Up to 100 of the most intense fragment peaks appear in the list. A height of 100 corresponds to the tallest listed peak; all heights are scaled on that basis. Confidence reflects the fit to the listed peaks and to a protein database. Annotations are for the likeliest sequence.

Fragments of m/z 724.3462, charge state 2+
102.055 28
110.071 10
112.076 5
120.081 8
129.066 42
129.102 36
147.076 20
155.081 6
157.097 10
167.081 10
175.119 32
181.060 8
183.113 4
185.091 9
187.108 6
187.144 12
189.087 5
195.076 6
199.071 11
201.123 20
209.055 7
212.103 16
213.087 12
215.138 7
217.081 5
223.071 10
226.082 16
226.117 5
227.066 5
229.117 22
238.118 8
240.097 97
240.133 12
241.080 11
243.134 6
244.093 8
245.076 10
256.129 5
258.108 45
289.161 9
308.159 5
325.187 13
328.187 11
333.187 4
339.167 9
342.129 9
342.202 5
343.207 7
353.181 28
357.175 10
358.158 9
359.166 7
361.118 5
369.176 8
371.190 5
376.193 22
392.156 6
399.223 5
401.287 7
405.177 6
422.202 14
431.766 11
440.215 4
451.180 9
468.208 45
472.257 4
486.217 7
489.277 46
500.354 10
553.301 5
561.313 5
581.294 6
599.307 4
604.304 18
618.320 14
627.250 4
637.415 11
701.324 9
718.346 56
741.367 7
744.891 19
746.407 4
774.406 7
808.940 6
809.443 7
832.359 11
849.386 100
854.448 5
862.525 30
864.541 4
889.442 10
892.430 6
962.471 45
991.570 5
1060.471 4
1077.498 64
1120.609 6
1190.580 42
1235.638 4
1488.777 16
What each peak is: 175.12 -> y1 +R, 289.16 -> y2 +N, 376.19 -> y3 +S, 489.28 -> y4 +L, 604.30 -> y5 +D, 718.35 -> y6 +N, 849.39 -> y7 +M, 962.47 -> y8 +I, 1077.50 -> y9 +D, 1190.58 -> y10 +L, 258.11 -> b2 +EQ, 371.19 -> b3 +L, 486.22 -> b4 +D, 599.31 -> b5 +I, 359.17 -> y3-NH3, 701.32 -> y6-NH3, 832.36 -> y7-NH3, 1060.47 -> y9-NH3, 240.10 -> b2-H2O, 241.08 -> b2-NH3, 353.18 -> b3-H2O, 468.21 -> b4-H2O, 581.29 -> b5-H2O, 102.06 -> a1, 183.11 -> internal LS-H2O, 201.12 -> internal LS, 229.12 -> internal LD, 342.20 -> internal LDI, 357.18 -> internal QLD, 361.12 -> internal MND
What it could be:
1. EQLDIMNDLSNR (99%)
Modified residues: none | Calculated mass: 1446.6773 Da | Intensity explained: 55% | Backbone bonds with an ion: 10 of 11 | Precursor neutral mass: 1446.678 Da | Residues whose order the peaks leave open: E1-Q2

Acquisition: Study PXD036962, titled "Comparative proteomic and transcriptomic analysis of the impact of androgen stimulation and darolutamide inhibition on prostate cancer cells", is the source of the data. This one is from Homo sapiens. Recorded for this sample: strain: VCaP; material: prostate cancer cell line. Enzyme used for proteolysis: trypsin. The measurements used Q Exactive Plus as the mass spectrometer and HCD for fragmentation.